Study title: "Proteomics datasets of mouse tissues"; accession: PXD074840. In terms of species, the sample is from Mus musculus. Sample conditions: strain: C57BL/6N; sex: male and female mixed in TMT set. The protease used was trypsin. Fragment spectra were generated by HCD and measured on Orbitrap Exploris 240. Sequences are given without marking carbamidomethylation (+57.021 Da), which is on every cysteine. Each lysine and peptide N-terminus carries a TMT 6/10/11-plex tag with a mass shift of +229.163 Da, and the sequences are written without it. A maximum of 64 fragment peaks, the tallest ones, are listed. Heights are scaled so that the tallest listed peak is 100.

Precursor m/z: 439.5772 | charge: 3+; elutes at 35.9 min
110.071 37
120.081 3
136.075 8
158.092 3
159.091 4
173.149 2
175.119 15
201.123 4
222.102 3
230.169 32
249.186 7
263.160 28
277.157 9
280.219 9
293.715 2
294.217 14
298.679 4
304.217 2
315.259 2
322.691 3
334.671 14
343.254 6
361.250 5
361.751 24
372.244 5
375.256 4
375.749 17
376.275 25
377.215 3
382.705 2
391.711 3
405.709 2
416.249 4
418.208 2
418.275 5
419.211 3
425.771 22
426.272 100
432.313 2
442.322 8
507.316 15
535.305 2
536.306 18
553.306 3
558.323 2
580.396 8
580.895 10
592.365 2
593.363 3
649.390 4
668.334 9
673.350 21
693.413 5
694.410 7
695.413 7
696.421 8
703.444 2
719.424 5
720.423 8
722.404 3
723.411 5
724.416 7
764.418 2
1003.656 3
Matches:
- AAWDHMK 0.99
PTMs: only the fixed ones
Monoisotopic mass: 1315.7113 Da
Precursor mass error: -1.1 ppm
Bonds covered: 5 of 6
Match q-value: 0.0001
Source protein: Peroxisomal multifunctional enzyme type 2 (Hsd17b4, P51660)
Protein's organism: Mus musculus
Observed mass: 1315.710 Da
Ion assignments: 110.07 immonium H, 159.09 immonium W, 230.17 cleaved tag, 322.69 y3 2+, 372.24 b2, 376.28 y1, 405.71 b5 2+, 507.32 y2, 558.32 b3, 673.35 b4